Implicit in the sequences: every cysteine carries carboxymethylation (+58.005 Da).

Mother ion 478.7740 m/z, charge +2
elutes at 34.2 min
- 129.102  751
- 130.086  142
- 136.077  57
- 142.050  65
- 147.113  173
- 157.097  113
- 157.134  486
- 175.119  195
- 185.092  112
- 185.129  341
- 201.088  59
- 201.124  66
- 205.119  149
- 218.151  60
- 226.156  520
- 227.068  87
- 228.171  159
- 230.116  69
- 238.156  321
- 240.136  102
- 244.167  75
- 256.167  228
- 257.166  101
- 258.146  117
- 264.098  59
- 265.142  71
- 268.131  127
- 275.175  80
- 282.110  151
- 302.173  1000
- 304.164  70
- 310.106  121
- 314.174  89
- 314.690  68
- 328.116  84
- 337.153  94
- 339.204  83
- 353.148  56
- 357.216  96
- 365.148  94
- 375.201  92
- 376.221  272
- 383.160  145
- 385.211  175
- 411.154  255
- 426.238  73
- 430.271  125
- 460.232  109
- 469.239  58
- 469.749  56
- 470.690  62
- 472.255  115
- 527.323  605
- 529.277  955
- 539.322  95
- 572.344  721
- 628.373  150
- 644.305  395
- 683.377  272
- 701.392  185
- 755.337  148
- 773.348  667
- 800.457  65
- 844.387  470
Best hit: (fo)-KVEPVTQK
Estimated confidence: 45%
Could also be: K(fo)VEPVTQK [45%]
The fragments leave the site open.
Protein: Band 4.1-like protein 2 (EPB41L2, O43491); Observed mass: 955.533 Da
Fragment matches for the first candidate: y1 = 147.113, y2 = 275.175, y3 = 376.221, y5 = 572.344, y6 = 701.392, y7 = 800.457, b1 = 157.097, b2 = 256.167, b3 = 385.211, y1-NH3 = 130.086, y2-NH3 = 258.146, y6-H2O = 683.377, b2-H2O = 238.156, a1 = 129.102, a2 = 228.171, a3 = 357.216, int PVTQ = 426.238

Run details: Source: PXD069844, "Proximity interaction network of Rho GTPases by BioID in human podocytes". The analysed material came from Homo sapiens. Experimental condition: material: immortalized podocytes, streptavidin pulldown; treatment: BioID bait Rac1; genotype: wild type. Protease used: trypsin. Acquisition instrument: Orbitrap Fusion.